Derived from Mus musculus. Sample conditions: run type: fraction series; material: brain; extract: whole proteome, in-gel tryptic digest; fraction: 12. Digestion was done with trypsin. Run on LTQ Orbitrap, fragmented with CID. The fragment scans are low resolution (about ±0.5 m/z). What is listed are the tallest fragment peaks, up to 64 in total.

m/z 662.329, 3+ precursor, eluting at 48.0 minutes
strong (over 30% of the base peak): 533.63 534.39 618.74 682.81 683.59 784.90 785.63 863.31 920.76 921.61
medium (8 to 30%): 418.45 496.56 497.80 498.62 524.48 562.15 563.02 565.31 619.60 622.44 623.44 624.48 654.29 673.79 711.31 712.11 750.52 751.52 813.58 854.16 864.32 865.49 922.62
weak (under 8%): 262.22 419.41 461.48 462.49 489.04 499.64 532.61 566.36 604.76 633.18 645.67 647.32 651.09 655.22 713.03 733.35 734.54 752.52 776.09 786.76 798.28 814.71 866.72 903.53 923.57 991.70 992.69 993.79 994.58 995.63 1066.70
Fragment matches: [(682.81, "b13 2+"), (533.63, "b10 2+"), (618.74, "b12 2+"), (622.44, "y6"), (562.15, "b11 2+"), (750.52, "y7"), (711.31, "b14 2+"), (497.80, "b9 2+"), (418.45, "y4"), (565.31, "y5"), (524.48, "b10-H2O 2+"), (673.79, "b13-H2O 2+ or b13-NH3 2+"), (496.56, "y10 2+"), (262.22, "y2"), (991.70, "y10")]
Suggested sequence: ERPPEE[+57.0215]GAAAGLQGFGVDK [0.20]; or ERPPE[+57.0215]EGAAAGLQGFGVDK [0.20]; or E[+57.0215]RPPEEGAAAGLQGFGVDK [0.15]; or [+57.0215]-ERPPEEGAAAGLQGFGVDK [0.10]